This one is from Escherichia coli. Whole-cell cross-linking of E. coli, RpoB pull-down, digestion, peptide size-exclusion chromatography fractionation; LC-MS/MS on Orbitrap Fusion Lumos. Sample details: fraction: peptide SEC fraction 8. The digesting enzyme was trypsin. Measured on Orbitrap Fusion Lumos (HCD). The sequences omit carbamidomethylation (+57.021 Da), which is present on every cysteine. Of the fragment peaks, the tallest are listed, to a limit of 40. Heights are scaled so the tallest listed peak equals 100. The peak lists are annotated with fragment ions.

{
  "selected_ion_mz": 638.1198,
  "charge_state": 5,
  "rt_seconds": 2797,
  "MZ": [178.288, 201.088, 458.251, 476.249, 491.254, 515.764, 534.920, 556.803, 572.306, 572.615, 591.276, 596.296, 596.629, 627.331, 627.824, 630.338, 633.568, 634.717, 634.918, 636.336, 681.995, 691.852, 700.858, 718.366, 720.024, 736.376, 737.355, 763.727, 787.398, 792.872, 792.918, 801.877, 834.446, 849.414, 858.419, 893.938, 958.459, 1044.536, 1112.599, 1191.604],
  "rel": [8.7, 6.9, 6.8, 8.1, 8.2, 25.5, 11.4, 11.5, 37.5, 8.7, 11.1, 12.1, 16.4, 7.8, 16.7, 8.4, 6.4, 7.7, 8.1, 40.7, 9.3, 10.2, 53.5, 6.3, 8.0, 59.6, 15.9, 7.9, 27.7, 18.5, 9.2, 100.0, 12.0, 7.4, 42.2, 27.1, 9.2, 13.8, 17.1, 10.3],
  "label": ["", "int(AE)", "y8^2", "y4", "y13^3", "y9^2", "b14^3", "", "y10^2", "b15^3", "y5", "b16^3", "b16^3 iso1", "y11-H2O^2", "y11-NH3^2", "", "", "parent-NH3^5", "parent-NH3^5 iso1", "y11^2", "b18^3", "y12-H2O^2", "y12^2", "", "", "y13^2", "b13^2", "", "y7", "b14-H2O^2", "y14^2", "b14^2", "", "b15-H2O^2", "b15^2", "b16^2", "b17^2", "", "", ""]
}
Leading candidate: ELSHKLDHEPSAEEIAEQLDKPVDDVSR
Probability: 90%
Elemental formula: C135H216N38O51 | Precursor error: +4.7 ppm | Matched intensity: 85% | Backbone bonds with an ion: 11 of 27 | From protein: RNA polymerase sigma factor RpoS (rpoS, P13445) | Measured neutral mass: 3185.563 Da